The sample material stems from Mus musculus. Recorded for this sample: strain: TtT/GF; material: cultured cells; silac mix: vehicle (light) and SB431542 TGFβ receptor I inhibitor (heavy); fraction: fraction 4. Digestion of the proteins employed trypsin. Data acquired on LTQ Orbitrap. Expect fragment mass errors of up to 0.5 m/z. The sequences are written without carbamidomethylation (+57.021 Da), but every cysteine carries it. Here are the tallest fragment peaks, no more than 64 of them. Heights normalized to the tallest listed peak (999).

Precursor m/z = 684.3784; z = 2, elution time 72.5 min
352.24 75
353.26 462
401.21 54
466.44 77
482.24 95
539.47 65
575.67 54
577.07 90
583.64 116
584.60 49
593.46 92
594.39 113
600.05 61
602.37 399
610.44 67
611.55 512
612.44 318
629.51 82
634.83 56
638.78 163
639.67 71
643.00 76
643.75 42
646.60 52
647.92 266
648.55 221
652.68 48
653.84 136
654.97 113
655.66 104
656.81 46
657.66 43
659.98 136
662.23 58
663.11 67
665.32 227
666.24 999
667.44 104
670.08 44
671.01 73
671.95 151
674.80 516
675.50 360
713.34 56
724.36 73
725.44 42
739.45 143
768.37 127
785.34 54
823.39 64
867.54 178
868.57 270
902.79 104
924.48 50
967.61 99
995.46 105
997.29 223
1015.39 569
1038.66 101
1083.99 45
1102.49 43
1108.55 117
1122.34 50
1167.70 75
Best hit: VTEAVECLLSLK(+6.02) [very high, 99%]
PTMs: a heavy SILAC label on K12
Chemical formula: C53[13C]6H104N14O20S
Monoisotopic mass: 1366.7473 Da
Matched intensity: 26%
Backbone bonds with an ion: 9 of 11
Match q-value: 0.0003
Protein match: Bifunctional glutamate/proline--tRNA ligase (Eprs1, Q8CGC7)
Species: Mus musculus
Precursor neutral mass: 1366.742 Da
Identified fragments:
m/z 353.26: y3
m/z 401.21: b4
m/z 466.44: y4
m/z 482.24: b5-H2O
m/z 629.51: b6
m/z 634.83: y11 2+
m/z 675.50: precursor-H2O 2+
m/z 739.45: y6
m/z 868.57: y7
m/z 967.61: y8
m/z 1015.39: b9
m/z 1038.66: y9
m/z 1102.49: b10
m/z 1167.70: y10